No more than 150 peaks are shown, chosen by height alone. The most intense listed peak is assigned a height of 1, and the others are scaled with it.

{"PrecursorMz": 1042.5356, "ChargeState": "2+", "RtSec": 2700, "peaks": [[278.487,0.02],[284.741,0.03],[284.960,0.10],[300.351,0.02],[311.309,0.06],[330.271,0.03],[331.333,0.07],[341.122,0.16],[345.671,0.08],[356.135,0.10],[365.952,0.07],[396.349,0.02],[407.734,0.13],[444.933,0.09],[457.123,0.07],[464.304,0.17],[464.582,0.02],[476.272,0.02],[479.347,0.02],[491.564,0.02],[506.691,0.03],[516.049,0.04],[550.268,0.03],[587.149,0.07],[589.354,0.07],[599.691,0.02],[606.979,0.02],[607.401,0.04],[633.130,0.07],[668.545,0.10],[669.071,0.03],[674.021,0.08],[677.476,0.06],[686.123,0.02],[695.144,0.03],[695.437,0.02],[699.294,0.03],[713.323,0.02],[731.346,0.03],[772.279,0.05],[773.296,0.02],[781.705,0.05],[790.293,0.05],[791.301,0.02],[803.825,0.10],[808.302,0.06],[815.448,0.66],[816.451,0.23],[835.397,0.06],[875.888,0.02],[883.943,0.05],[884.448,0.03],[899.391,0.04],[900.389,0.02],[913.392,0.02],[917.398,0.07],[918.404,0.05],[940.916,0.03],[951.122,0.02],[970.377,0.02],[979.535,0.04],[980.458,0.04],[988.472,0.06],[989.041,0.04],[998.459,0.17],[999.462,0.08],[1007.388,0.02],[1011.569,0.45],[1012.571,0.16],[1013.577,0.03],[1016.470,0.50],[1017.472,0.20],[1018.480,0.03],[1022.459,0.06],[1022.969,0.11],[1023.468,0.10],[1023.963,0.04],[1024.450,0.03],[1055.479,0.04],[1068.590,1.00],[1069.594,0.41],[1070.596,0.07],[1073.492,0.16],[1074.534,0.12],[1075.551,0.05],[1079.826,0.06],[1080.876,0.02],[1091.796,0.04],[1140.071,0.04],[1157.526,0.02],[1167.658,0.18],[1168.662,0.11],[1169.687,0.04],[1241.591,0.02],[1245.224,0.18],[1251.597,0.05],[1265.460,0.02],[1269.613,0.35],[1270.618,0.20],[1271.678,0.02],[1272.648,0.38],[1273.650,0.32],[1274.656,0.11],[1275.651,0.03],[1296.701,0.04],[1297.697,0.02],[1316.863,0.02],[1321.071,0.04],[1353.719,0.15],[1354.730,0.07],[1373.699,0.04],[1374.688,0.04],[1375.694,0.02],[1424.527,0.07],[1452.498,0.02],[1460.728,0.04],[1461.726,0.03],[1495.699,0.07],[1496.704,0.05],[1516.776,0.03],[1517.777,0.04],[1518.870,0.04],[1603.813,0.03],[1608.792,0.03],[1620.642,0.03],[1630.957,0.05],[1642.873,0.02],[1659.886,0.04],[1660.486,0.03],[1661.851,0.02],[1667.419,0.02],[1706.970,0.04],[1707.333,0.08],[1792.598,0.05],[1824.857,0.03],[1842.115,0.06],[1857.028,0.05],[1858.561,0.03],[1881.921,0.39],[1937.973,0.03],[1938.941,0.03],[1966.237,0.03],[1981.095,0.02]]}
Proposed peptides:
1. AFVYSYGQ(+0.98)VGPVPELTDIK, probability 99%
Formula: C98H146N20O30
Monoisotopic mass: 2083.0514 Da
Cleavages seen: 12 of 18
Source protein: Ommochrome-binding protein-like (A0A8R2QZG2)
Species: Bombyx mori
Neutral mass: 2083.057 Da
Stretches of unproven order: A1-V3, P11-V12, P13-E14, T16-D17, I18-K19
Peak identities: 476.272 y4; 550.268 b5-H2O; 589.354 y5; 713.323 b6-H2O; 815.448 y7; 816.451 y7 iso1; 883.943 y16 2+; 884.448 y16 2+ iso1; 899.391 b8-H2O; 900.389 b8-H2O iso1; 917.398 b8; 918.404 b8 iso1; 988.472 a9; 998.459 b9-H2O; 999.462 b9-H2O iso1; 1011.569 y9; 1012.571 y9 iso1; 1013.577 y9 iso2; 1016.470 b9; 1017.472 b9 iso1; 1018.480 b9 iso2; 1055.479 b10-H2O; 1068.590 y10; 1069.594 y10 iso1; 1070.596 y10 iso2; 1073.492 b10; 1167.658 y11; 1168.662 y11 iso1; 1251.597 b12-H2O; 1269.613 b12; 1270.618 b12 iso1; 1296.701 y12; 1297.697 y12 iso1; 1353.719 y13; 1354.730 y13 iso1; 1495.699 b14; 1496.704 b14 iso1; 1516.776 y14; 1517.777 y14 iso1; 1603.813 y15; 1608.792 b15; 1824.857 b17

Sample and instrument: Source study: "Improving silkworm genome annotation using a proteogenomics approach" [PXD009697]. The sample material stems from Bombyx mori. Protease: trypsin. Instrument | LTQ Orbitrap.